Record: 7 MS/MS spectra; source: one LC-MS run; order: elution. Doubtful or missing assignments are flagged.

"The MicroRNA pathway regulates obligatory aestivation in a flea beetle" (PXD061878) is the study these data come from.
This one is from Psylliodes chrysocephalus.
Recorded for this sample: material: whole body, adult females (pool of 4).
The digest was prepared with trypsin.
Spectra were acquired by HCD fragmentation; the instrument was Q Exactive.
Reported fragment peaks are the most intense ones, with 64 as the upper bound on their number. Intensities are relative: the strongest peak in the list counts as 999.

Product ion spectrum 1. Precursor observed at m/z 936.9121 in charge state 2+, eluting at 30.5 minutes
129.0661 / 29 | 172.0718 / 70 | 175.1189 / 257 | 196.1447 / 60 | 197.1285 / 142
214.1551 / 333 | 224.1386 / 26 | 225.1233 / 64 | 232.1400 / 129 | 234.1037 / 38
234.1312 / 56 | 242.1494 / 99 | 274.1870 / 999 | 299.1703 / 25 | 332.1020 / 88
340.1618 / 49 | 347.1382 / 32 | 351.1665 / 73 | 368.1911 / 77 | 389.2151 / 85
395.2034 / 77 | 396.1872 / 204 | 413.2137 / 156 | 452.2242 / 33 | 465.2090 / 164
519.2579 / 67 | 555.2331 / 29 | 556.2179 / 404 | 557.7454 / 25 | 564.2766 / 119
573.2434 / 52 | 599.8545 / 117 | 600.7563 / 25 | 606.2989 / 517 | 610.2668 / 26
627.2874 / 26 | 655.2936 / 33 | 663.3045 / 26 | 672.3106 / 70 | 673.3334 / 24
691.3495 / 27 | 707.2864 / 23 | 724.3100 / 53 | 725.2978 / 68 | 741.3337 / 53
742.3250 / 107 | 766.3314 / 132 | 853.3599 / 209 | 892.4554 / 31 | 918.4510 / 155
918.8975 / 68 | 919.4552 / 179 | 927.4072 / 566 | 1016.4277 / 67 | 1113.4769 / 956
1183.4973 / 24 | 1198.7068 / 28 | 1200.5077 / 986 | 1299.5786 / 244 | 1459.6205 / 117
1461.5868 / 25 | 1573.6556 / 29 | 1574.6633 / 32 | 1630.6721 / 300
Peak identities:
175.1189: y1
232.1400: y2
395.2034: y3
452.2242: y4
606.2989: y6
766.3314: y7
853.3599: y8
1016.4277: y9
1113.4769: y10
1200.5077: y11
600.7563: y11 2+
1299.5786: y12
1459.6205: y13
1573.6556: y14
1630.6721: y15
242.1494: b2
299.1703: b3
413.2137: b4
573.2434: b5
672.3106: b6
224.1386: b2-H2O
225.1233: b2-NH3
396.1872: b4-NH3
555.2331: b5-H2O
556.2179: b5-NH3
741.3337: b7-H2O
742.3250: b7-NH3
214.1551: a2
927.4072: precursor-H2O 2+
172.0718: internal GN
332.1020: internal GNC(+57.02)
347.1382: internal C(+57.02)VS
1574.6633: y14 iso1
Best match: QIGNC(+57.02)VSPYSC(+57.02)PGGYGR as its M+1 isotope [0.99]

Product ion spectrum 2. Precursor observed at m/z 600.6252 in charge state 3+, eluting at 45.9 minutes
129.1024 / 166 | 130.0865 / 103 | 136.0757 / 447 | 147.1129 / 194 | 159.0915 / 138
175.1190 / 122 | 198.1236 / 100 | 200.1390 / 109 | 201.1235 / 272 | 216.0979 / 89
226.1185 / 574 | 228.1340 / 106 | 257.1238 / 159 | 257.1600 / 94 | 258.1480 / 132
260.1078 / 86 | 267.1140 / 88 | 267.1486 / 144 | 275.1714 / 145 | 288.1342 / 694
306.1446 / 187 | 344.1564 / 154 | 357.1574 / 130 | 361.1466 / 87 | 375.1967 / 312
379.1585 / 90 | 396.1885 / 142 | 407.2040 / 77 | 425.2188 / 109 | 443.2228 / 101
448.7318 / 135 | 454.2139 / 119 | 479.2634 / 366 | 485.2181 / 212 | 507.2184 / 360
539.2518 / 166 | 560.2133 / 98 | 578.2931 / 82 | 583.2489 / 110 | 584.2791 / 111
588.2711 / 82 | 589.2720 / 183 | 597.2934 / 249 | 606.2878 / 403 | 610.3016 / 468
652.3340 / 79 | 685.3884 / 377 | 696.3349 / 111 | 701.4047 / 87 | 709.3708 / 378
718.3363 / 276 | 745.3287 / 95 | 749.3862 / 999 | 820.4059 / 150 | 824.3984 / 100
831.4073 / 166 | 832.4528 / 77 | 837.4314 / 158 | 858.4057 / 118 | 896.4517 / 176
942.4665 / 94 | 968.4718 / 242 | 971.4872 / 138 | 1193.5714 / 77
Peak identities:
147.1129: y1
275.1714: y2
479.2634: y4
610.3016: y5
709.3708: y6
837.4314: y7
968.4718: y8
1193.5714: y10
597.2934: y10 2+
379.1585: b3
507.2184: b4
606.2878: b5
831.4073: b7
129.1024: y1-H2O
130.0865: y1-NH3
257.1600: y2-H2O
258.1480: y2-NH3
820.4059: y7-NH3
361.1466: b3-H2O
588.2711: b5-H2O
589.2720: b5-NH3
578.2931: a5
344.1564: internal SQQ
357.1574: internal PQM
443.2228: internal SQQV
485.2181: internal PQMQ
136.0757: immonium Y
Best match: YSQQVPQMQVMGFQK as its M+1 isotope [0.99]

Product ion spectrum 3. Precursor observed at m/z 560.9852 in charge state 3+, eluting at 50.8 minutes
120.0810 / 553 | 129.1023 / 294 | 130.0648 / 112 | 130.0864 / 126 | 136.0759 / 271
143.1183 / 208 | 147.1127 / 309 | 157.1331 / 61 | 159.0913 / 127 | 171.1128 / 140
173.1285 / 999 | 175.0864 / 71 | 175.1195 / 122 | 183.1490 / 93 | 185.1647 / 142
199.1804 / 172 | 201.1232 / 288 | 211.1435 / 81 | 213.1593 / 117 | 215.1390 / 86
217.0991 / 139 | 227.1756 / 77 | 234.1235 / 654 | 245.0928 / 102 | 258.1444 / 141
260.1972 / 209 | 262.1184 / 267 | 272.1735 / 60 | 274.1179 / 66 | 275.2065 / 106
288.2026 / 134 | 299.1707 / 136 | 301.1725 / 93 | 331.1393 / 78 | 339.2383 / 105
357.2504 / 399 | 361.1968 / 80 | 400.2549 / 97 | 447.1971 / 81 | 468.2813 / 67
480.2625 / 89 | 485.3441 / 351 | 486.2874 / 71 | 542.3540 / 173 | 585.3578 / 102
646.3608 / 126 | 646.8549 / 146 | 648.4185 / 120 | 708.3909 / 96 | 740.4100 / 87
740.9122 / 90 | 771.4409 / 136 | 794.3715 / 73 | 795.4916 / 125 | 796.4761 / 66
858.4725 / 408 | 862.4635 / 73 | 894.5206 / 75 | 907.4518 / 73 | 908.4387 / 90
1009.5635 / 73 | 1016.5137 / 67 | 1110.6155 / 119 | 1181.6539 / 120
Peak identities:
147.1127: y1
275.2065: y2
485.3441: y4
1009.5635: y8
1110.6155: y9
1181.6539: y10
740.4100: y13 2+
201.1232: b2
258.1444: b3
129.1023: y1-H2O
130.0864: y1-NH3
646.3608: y11-H2O 2+
646.8549: y11-NH3 2+
173.1285: a2
299.1707: internal GLQ
339.2383: internal PIK
120.0810: immonium F
136.0759: immonium Y
740.9122: y13 2+ iso1
Best match: SLGLQATDVFYPIKK as its M+1 isotope [0.99]

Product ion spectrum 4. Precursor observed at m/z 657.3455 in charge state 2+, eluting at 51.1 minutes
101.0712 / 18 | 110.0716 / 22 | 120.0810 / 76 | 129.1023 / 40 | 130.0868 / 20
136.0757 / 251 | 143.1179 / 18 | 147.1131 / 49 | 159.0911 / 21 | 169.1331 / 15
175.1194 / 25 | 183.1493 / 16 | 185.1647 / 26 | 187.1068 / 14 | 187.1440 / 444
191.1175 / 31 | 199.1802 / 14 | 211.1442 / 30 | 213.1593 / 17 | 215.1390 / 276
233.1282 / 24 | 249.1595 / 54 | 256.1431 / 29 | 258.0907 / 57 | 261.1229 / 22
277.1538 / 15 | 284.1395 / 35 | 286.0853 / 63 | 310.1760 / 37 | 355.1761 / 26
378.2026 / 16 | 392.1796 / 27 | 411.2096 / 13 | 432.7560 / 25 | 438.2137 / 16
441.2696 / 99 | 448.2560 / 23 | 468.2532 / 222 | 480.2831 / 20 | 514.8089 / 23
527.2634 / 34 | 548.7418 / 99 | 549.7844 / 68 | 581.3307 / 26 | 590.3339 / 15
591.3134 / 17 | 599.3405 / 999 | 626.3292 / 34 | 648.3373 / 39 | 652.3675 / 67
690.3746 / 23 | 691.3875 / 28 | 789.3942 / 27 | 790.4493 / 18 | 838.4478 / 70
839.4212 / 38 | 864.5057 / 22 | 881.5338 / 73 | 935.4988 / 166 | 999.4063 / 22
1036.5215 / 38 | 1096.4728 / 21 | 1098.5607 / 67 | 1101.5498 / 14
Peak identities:
147.1131: y1
310.1760: y2
480.2831: y4
581.3307: y5
652.3675: y6
838.4478: y7
935.4988: y8
468.2532: y8 2+
1098.5607: y9
549.7844: y9 2+
215.1390: b2
378.2026: b3
129.1023: y1-H2O
130.0868: y1-NH3
411.2096: y7-NH3 2+
187.1440: a2
648.3373: precursor-NH3 2+
233.1282: internal YP-CO
249.1595: internal IY-CO
256.1431: internal PW-CO
261.1229: internal YP
277.1538: internal IY
284.1395: internal PW
355.1761: internal PWA
527.2634: internal PWATA
626.3292: internal PWATAV
136.0757: immonium Y
159.0911: immonium W
Best match: TIYPWATAVYK as its M+1 isotope [0.90]

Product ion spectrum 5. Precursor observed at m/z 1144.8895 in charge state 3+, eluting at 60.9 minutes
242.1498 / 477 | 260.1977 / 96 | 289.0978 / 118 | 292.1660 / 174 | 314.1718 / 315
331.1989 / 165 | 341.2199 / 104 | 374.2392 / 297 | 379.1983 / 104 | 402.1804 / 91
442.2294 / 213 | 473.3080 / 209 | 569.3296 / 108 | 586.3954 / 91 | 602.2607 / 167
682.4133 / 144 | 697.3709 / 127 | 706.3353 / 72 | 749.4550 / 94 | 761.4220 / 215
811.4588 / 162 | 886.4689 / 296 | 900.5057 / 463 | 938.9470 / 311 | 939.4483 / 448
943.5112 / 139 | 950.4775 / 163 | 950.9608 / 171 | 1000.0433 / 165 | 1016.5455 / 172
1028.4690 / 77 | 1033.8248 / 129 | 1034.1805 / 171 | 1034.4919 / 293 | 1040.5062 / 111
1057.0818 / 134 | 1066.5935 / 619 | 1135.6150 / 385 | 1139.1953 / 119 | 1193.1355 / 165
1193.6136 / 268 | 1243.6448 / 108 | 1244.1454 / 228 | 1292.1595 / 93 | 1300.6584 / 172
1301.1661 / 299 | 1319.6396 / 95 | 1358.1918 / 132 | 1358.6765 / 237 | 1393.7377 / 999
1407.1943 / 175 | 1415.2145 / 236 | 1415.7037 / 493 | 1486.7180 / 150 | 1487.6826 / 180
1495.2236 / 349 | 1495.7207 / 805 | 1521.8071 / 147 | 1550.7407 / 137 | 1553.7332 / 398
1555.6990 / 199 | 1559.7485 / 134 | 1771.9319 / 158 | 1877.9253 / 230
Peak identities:
260.1977: y2
374.2392: y3
473.3080: y4
586.3954: y5
749.4550: y6
1066.5935: y9
1393.7377: y12
697.3709: y12 2+
761.4220: y13 2+
1771.9319: y15
886.4689: y15 2+
1000.0433: y17 2+
1135.6150: y20 2+
1193.1355: y21 2+
1243.6448: y22 2+
1300.6584: y23 2+
1358.1918: y24 2+
1415.2145: y25 2+
1495.2236: y26 2+
314.1718: b3
442.2294: b4
602.2607: b5
1292.1595: y23-NH3 2+
1486.7180: y26-NH3 2+
1550.7407: y27-NH3 2+
242.1498: internal IQ
289.0978: internal QC(+57.02)
292.1660: internal YK
341.2199: internal LNI
379.1983: internal SYK
402.1804: internal IQC(+57.02)
1244.1454: y22 2+ iso1
1301.1661: y23 2+ iso1
1495.7207: y26 2+ iso1
Best match: AEIQC(+57.02)NDNTDGTLNISYKPTEPGYYIVNLK as its M+2 isotope [0.55]; or AEIQC(+57.02)NDN(+0.98)TDGTLNISYKPTEPGYYIVNLK as its M+1 isotope [0.35]; or AEIQC(+57.02)N(+0.98)DNTDGTLNISYKPTEPGYYIVNLK as its M+1 isotope [0.05]
The 1 Da shift has two readings: isotope or deamidation.

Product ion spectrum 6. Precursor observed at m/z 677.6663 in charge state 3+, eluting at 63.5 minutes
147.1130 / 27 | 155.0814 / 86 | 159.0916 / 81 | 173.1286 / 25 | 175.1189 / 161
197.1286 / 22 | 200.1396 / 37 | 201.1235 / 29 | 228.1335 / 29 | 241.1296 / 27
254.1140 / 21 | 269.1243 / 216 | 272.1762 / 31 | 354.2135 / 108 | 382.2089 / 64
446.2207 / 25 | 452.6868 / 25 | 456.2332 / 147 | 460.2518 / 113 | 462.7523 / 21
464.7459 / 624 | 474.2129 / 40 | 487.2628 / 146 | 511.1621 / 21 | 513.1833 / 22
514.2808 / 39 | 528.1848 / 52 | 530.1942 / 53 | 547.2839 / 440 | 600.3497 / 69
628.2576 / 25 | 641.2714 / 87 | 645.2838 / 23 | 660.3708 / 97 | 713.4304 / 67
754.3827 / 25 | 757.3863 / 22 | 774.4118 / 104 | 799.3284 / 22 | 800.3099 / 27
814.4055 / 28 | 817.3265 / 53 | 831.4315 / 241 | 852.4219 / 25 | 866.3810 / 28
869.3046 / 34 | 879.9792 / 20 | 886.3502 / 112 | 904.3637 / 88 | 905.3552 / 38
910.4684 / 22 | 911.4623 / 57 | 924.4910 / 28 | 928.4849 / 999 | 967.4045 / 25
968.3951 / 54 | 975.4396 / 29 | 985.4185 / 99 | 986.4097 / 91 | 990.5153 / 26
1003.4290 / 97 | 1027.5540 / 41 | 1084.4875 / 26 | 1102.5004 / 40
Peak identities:
175.1189: y1
460.2518: y4
547.2839: y5
660.3708: y6
774.4118: y7
831.4315: y8
928.4849: y9
464.7459: y9 2+
1027.5540: y10
514.2808: y10 2+
474.2129: b4
645.2838: b6
817.3265: b8
904.3637: b9
1003.4290: b10
1102.5004: b11
757.3863: y7-NH3
814.4055: y8-NH3
910.4684: y9-H2O
911.4623: y9-NH3
456.2332: y9-NH3 2+
628.2576: b6-NH3
800.3099: b8-NH3
886.3502: b9-H2O
985.4185: b10-H2O
986.4097: b10-NH3
1084.4875: b11-H2O
446.2207: a4
975.4396: a10
155.0814: internal PG
173.1286: internal IS-CO
197.1286: internal VP
200.1396: internal NI-CO
201.1235: internal IS
228.1335: internal NI
269.1243: internal PGN
382.2089: internal PGNI
159.0916: immonium W
Best match: VGMWGNGDSVVPGNISGLDR as its M+1 isotope [0.99]

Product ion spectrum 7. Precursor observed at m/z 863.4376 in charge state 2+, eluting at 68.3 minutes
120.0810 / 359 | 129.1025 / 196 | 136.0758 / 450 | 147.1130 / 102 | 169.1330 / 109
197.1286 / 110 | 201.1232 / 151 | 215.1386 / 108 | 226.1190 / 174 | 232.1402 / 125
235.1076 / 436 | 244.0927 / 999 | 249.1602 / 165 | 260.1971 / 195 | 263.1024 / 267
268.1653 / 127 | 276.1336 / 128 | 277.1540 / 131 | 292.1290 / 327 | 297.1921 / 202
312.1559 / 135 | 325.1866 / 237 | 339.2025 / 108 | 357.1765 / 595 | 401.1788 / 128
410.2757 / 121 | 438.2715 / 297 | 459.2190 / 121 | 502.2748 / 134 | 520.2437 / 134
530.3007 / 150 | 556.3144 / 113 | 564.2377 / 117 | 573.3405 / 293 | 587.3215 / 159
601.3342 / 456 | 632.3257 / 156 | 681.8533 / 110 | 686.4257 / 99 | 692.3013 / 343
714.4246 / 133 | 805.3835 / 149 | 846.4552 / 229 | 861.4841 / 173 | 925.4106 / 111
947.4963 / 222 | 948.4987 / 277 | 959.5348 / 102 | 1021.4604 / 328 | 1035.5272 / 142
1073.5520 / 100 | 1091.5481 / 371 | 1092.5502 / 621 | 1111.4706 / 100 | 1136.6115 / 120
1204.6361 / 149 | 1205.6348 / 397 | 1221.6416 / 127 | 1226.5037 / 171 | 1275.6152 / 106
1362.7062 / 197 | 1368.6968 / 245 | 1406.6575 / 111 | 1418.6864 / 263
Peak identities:
232.1402: y2
947.4963: y8
1091.5481: y10
1204.6361: y11
244.0927: b2
357.1765: b3
520.2437: b4
325.1866: internal PIN
136.0758: immonium Y
948.4987: y8 iso1
1092.5502: y10 iso1
1205.6348: y11 iso1
Best match: DQLYLGSPINDYIGR as its M+2 isotope [0.80]